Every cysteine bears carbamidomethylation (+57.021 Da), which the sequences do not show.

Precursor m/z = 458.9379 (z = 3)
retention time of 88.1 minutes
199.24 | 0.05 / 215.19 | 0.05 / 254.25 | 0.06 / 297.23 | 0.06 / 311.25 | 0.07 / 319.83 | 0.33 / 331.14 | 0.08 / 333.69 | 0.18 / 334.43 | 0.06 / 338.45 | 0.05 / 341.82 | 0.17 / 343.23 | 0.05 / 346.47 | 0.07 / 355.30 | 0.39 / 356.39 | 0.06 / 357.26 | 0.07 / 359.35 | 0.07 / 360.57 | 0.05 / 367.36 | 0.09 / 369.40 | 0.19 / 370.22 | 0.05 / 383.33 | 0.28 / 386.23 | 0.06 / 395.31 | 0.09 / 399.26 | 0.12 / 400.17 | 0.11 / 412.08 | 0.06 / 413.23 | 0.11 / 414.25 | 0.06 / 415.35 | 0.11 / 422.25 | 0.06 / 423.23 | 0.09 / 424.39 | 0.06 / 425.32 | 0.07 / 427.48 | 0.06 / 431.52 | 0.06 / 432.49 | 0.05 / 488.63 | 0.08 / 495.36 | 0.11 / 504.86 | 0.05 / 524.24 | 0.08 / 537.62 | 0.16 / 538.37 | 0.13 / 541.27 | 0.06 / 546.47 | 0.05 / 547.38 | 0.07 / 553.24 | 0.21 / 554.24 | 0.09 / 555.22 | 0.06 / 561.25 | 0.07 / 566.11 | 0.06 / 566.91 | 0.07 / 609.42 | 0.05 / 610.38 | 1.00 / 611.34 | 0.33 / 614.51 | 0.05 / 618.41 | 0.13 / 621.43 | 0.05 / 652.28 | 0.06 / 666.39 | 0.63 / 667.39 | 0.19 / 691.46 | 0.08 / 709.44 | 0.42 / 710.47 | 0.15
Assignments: {"y2 +VK[+8.0142]": 254.25, "y3 +L": 367.36, "y4 +Q": 495.36, "y5 +D": 610.38, "y6 +V": 709.44, "y6++": 355.30, "y10++": 546.47, "y11++ +K[+8.0142]": 614.51, "b3 +FK[+8.0142]D": 399.26, "b5 +PG": 553.24, "b6 +L": 666.39, "b6++": 333.69, "b7++ +V": 383.33, "b5 isotope": 554.24, "y5 isotope": 611.34, "b6 isotope": 667.39, "y6 isotope": 710.47}
Proposed peptide: FK[+8.0142]DPGLVDQLVK[+8.0142]
Est. probability: 99%
Could also be: none
Elemental formula: C51[13C]12H103N11[15N]4O18 | Mass error: +2.1 ppm | Share of listed intensity explained: 53% | Backbone bonds with an ion: 9 of 11 | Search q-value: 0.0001 | Protein: Serine--tRNA ligase, cytoplasmic (SARS1, P49591) | Position in protein: 27-38 | Measured neutral mass: 1373.792 Da | Residues whose order the peaks leave open: P4-G5, V11-K12

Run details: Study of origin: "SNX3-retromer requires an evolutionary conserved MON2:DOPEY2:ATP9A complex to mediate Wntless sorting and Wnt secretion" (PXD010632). This sample is of Homo sapiens origin. The protease here was trypsin. Setup: LTQ Orbitrap Velos, CID. Expect fragment mass errors of up to 0.5 m/z.